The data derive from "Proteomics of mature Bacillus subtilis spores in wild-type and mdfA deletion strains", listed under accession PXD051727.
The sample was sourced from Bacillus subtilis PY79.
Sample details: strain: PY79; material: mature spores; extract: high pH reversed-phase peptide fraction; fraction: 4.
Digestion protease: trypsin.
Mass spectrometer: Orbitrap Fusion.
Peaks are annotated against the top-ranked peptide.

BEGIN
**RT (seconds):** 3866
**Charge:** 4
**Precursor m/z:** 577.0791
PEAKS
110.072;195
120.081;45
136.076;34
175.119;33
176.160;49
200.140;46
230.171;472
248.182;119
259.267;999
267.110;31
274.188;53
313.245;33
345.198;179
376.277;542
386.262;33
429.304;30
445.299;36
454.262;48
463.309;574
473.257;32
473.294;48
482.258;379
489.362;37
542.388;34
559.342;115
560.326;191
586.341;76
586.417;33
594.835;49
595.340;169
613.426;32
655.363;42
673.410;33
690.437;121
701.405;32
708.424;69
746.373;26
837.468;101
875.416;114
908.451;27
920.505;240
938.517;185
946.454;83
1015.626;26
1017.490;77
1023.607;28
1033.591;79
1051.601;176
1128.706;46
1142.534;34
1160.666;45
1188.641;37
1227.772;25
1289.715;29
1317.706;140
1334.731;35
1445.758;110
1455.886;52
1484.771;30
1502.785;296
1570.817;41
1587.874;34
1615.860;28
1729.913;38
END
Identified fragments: 110.072 immonium H, 230.171 cleaved tag, 267.110 int. HE, 345.198 b1+, 376.277 y1+, 445.299 y2-H2O+, 454.262 a2+, 463.309 y2+, 482.258 b2+, 594.835 b8++, 595.340 b3+, 673.410 y4-NH3+, 690.437 y4+, 708.424 b4+, 837.468 b5+, 920.505 b6-H2O+, 938.517 b6+, 1023.607 a7+, 1033.591 b7-H2O+, 1051.601 b7+, 1289.715 a9+, 1317.706 b9+, 1445.758 b10+, 1484.771 b11-H2O+, 1502.785 b11+, 1587.874 a12+, 1615.860 b12+, 1729.913 b13+
Call: [TMT6plex]-N[Deamidated]HILETLHEQGINISK[TMT6plex]
ID confidence: very high
Modified residues: a TMT 6/10/11-plex tag on the N-terminus, deamidation on N1 and a TMT 6/10/11-plex tag on K16 | Elemental formula: C96[13C]8H171N25[15N]2O31 | Calculated monoisotopic mass: 2304.2843 Da | Intensity explained: 61% | Backbone bonds with an ion: 15 of 15 | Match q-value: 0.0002 | Precursor neutral mass: 2304.287 Da